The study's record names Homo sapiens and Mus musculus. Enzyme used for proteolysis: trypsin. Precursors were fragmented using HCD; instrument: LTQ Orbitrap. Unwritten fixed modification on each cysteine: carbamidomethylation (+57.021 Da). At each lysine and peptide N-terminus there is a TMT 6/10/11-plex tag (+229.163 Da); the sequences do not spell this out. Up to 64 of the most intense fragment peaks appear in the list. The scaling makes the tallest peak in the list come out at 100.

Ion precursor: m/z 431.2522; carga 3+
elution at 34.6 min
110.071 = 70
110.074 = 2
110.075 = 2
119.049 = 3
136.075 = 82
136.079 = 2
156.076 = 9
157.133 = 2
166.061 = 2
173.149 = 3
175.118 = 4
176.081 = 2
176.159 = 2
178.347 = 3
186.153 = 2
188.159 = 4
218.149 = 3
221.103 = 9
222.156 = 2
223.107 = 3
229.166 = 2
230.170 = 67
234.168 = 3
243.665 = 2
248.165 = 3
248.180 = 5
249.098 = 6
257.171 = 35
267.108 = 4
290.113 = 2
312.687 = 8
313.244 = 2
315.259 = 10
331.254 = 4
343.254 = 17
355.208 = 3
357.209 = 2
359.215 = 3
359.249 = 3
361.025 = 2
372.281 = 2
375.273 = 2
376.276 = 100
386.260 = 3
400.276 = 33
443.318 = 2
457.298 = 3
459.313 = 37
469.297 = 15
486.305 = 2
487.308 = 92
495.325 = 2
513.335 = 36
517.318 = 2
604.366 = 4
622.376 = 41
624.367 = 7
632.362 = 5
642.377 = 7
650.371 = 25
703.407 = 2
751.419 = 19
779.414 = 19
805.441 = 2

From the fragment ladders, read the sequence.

Precursor at m/z 431.2522 and 3+, hence neutral mass 1290.735 Da.

From the C-terminus, the y series, with water plus one proton (19.018) as its origin:
y1 376.276: +357.258 = K(+229.16)
y2 513.335: +137.059 = H
y3 642.377: +129.042 = E
y4 805.441: +163.064 = Y
What is left from the last y ion to MH+: 486.30 = a gap that could be R + T, after taking off the terminal +229.16

b series, N-terminal residue first, counted from a proton (1.007):
b1 343.254: +342.247 = L/I with the terminal +229.16
b2 400.276: +57.022 = G
b3 487.308: +87.032 = S
b4 650.371: +163.063 = Y
b5 779.414: +129.043 = E
MH+ minus water minus the last b ion: 494.32 = a gap that could be H + K(+229.16)

The matching peptide is LGSYEHK; 1290.734 Da is its calculated mass. Telling L from I takes more than these masses.

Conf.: 99%
Assigned peaks: 376.276 = y1 | 487.308 = b3 | 136.075 = Y immonium | 110.071 = H immonium | 230.170 = intact tag | 622.376 = a4 | 459.313 = a3 | 513.335 = y2 | 257.171 = y2^2+ | 400.276 = b2 | 650.371 = b4 | 751.419 = a5 | 779.414 = b5 | 343.254 = b1 | 469.297 = b3-H2O | 315.259 = a1 | 312.687 = y3-H2O^2+ | 624.367 = y3-H2O | 642.377 = y3 | 249.098 = int. EH-H2O | 632.362 = b4-H2O | 267.108 = int. EH | 359.249 = y1-NH3 | 372.281 = a2 | 495.325 = y2-H2O | 805.441 = y4